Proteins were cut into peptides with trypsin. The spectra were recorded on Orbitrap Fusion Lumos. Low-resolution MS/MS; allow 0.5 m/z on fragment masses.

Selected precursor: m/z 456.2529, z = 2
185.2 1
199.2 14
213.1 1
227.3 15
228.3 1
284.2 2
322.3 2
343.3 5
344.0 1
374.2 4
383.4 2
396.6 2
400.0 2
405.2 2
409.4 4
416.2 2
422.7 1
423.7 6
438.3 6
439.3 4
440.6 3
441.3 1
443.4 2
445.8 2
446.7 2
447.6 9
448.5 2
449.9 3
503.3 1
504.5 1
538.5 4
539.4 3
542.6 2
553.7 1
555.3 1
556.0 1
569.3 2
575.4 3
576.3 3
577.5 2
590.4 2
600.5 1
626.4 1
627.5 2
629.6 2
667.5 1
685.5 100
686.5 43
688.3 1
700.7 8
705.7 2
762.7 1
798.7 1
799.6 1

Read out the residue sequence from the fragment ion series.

Precursor (2+) at m/z 456.2529: neutral mass 910.491 Da.

Start at 19.018 (water plus a proton) and follow the y series from the C-terminus:
y 409.4: +390.4 = a gap of unknown composition
y 538.5: +129.1 = E
y 685.5: +147.0 = F
MH+ minus the last y ion: 226.0 = a gap (could be E + P, or L/I + L/I, in either order)

b fragments, read from the N-terminus, starting with one proton (1.007):
b2 227.3: +226.3 = a gap (could be E + P, or L/I + L/I, in either order)
b 590.4: +363.1 = a gap of unknown composition
The last b ion falls 303.1 short of MH+ minus water, which corresponds to a gap (could be F + R, or M(+15.99) + R, in either order)

Across the two ladders, b 590.4 to the complement of y 409.4: 87.3 = S

From these steps alone: <gap 226.3>FES<gap 303.1>.

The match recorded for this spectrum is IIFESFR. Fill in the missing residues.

226.3: II, 226.168 by calculation
303.1: FR, 303.170 by calculation
The whole peptide comes to 910.491 Da, against 910.491 measured.

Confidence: almost certain, 99%
Fragment annotation:
  199.2 a2
  227.3 b2
  343.3 y5^2
  409.4 y3
  447.6 precursor-H2O^2
  538.5 y4
  590.4 b5
  685.5 y5
  686.5 y5 M+1